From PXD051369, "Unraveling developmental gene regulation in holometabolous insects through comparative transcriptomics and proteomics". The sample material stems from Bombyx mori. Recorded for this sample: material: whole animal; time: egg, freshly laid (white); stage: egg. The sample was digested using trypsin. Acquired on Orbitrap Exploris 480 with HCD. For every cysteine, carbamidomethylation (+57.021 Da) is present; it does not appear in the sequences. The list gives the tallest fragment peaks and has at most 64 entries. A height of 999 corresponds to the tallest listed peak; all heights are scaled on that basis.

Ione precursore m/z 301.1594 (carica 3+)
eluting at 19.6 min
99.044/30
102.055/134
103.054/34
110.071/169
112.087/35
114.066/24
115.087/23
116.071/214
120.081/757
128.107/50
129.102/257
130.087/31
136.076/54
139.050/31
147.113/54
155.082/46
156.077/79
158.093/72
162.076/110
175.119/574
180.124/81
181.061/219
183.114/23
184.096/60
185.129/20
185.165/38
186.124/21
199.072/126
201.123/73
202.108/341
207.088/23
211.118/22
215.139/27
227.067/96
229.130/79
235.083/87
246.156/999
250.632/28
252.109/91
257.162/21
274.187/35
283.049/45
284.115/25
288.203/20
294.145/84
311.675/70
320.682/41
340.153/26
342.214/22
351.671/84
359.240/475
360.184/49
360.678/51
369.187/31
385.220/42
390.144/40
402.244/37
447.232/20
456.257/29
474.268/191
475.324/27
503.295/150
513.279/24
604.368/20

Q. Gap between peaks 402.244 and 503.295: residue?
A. Here the gap is 101.051, a match for threonine (T) with its residue mass of 101.048.

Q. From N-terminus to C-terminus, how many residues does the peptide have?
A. Its length is 7 residues.

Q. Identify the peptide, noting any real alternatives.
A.
* FNHTQVR (confident)

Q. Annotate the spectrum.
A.
| m/z | ion |
|---|---|
| 120.081 | Imm-F |
| 175.119 | y1 |
| 110.071 | Imm-H |
| 503.295 | y4 |
| 158.093 | y1-NH3 |
| 311.675 | y5-H2O^2 |
| 385.220 | y3-NH3 |
| 320.682 | y5^2 |
| 402.244 | y3 |
| 274.187 | y2 |
| 112.087 | Imm-R-NH3 |
| 369.187 | y6-NH3^2 |
| 257.162 | y2-NH3 |

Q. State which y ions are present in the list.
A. y1, y2, y3, y4 and y5.

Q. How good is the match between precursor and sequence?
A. The computed m/z is 301.1595; the error is therefore -0.3 ppm.

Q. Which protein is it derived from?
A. Putative inorganic phosphate cotransporter (100500932, A0A8R2C5L9), residues 357 to 363.

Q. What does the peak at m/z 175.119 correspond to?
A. That's y1 at m/z 175.119, in other words the last residue (R), charge 1+.